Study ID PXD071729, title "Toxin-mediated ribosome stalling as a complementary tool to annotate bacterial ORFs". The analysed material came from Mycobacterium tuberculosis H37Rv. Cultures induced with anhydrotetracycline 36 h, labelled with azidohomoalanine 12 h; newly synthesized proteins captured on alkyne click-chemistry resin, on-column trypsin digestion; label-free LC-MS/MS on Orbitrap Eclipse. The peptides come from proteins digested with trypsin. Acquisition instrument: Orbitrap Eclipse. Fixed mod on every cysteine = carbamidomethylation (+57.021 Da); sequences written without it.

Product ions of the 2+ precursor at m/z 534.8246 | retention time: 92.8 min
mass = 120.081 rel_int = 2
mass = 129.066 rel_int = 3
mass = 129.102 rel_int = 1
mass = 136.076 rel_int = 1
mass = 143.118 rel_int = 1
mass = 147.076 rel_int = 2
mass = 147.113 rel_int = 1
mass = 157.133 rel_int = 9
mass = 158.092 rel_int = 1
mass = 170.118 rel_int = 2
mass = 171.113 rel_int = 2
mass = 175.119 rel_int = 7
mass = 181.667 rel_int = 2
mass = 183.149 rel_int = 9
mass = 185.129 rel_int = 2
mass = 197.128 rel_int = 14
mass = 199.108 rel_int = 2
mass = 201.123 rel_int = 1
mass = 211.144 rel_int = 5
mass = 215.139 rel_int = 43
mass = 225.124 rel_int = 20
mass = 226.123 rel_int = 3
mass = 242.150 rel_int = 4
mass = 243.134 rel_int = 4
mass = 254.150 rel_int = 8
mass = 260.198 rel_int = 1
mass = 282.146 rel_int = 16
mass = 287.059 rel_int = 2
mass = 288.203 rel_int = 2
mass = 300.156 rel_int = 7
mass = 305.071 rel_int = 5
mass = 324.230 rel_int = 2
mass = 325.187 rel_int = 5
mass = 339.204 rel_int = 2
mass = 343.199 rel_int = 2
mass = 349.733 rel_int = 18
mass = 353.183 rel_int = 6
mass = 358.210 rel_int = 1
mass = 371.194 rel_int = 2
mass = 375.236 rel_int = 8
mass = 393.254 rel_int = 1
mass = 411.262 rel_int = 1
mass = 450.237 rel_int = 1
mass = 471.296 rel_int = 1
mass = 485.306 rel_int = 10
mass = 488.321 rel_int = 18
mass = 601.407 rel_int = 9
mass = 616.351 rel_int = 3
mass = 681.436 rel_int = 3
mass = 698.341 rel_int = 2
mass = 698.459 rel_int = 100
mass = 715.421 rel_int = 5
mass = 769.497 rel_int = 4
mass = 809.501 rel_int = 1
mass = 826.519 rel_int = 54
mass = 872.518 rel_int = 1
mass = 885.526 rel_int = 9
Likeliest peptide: EIGAPLLSLR, probability 99%
Modifications: none; Share of listed intensity explained: 78%; Cleavages seen: 8 of 9; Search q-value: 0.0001; Protein match: Uncharacterized protein (Rv2016, O53462); Residues: 134-143
Annotation: 129.066 = internal GA, 143.118 = internal IG-CO, 158.092 = y1-NH3, 171.113 = internal IG, 175.119 = y1, 183.149 = internal PL-CO, 201.123 = internal LS, 211.144 = internal PL, 215.139 = a2, 225.124 = b2-H2O, 243.134 = b2, 282.146 = b3-H2O, 288.203 = y2, 300.156 = b3, 324.230 = internal PLL, 339.204 = internal IGAP, 343.199 = a4, 349.733 = y6^2+, 353.183 = b4-H2O, 358.210 = y3-NH3, 371.194 = b4, 375.236 = y3, 411.262 = internal PLLS, 450.237 = b5-H2O, 471.296 = y4-NH3, 488.321 = y4, 601.407 = y5, 681.436 = y6-NH3, 698.459 = y6, 769.497 = y7, 826.519 = y8
Probable co-eluting peptide: AIGLVMPQLK, 2+, precursor 535.33. Ions: 147.113 = y1, 185.129 = b2, 242.150 = b3, 260.198 = y2, 616.351 = y5, 715.421 = y6, 885.526 = y8